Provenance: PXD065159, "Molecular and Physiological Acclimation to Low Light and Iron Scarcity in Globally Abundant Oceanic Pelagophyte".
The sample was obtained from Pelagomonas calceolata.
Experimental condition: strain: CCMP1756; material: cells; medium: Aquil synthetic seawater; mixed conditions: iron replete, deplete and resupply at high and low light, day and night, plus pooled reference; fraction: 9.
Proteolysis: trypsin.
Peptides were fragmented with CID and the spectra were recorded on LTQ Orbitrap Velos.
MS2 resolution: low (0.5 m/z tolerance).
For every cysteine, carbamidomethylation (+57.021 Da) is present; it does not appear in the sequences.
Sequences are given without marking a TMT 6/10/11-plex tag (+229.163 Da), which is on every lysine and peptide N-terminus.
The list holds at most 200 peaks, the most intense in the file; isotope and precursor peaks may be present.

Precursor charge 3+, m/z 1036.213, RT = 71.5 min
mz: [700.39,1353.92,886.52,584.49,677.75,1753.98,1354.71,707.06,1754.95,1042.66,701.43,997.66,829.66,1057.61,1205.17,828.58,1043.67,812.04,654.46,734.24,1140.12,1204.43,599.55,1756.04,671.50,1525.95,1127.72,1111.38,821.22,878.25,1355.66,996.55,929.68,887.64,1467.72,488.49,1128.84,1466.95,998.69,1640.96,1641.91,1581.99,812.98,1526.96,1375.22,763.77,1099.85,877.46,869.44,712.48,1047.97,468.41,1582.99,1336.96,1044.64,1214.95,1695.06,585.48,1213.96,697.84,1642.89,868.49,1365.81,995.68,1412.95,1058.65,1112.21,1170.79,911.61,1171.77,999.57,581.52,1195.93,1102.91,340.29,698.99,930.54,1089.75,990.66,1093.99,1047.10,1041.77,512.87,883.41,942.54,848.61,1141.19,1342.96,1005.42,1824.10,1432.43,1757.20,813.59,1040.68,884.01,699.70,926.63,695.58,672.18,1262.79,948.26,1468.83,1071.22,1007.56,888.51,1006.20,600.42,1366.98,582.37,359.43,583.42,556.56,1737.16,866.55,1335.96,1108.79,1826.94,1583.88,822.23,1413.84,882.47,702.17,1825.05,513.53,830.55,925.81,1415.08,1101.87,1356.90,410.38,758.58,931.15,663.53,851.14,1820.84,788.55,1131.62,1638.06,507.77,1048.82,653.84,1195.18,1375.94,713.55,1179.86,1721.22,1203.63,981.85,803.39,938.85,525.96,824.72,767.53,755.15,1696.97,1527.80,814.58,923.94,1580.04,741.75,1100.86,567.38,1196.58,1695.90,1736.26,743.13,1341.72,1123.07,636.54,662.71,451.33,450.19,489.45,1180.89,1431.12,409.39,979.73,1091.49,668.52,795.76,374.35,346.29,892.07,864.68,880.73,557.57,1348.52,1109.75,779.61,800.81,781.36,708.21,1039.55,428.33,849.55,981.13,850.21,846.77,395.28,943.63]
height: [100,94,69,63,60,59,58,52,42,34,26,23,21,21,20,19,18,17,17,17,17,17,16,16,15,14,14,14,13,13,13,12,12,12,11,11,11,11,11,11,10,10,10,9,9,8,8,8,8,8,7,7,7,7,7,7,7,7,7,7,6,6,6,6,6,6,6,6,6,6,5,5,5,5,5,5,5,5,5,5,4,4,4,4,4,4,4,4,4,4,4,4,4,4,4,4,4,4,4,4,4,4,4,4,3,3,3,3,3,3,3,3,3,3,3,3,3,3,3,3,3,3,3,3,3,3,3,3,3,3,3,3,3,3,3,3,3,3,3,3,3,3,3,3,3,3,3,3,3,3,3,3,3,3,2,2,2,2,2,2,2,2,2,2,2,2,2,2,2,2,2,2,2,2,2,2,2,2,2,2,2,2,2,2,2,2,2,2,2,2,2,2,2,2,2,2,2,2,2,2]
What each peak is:
m/z 359.43: y3
m/z 488.49: y4
m/z 700.39: y6
m/z 829.66: y7
m/z 886.52: y8
m/z 1127.72: y10
m/z 1353.92: y12
m/z 677.75: y12^2
m/z 734.24: y13^2
m/z 1581.99: y14
m/z 1695.06: y15
m/z 374.35: b2
m/z 584.49: b4
m/z 828.58: b6
m/z 929.68: b7
m/z 1042.66: b8
m/z 1099.85: b9
m/z 671.50: b11^2
m/z 1412.95: b12
m/z 707.06: b12^2
m/z 1525.95: b13
m/z 763.77: b13^2
m/z 1640.96: b14
m/z 821.22: b14^2
m/z 1753.98: b15
m/z 877.46: b15^2
m/z 1111.38: b19^2
m/z 1204.43: b21^2
m/z 996.55: y9-H2O
m/z 997.66: y9-NH3
m/z 812.04: b14-H2O^2
m/z 1140.12: y21^2 or b20^2
m/z 1466.95: y13 or b26^2
m/z 489.45: y4+i
m/z 701.43: y6+i
m/z 830.55: y7+i
m/z 887.64: y8+i
m/z 930.54: b7+i
m/z 998.69: y9-NH3+i
m/z 1043.67: b8+i
m/z 1100.86: b9+i
m/z 1128.84: y10+i
m/z 1413.84: b12+i
m/z 1526.96: b13+i
m/z 1582.99: y14+i
m/z 1641.91: b14+i
m/z 1695.90: y15+i
m/z 1754.95: b15+i
Top hit: GSPLPFTIGNQALDLPELQGEPDEIAR (near certain)
Chemical formula: C135[13C]4H221N34[15N]O45
Matched intensity: 59%
Bond coverage: 17 of 26
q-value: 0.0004
Source protein: Inosine triphosphate pyrophosphatase (PCAL00307_LOCUS5903, A0A7S3ZQH8)
Residues: 39-65
Species: Pelagomonas calceolata
Residues whose order the peaks leave open: G1-S2, P3-L4, P5-F6, N10-Q11, P16-E17, L18-Q19, P22-D23, I25-R27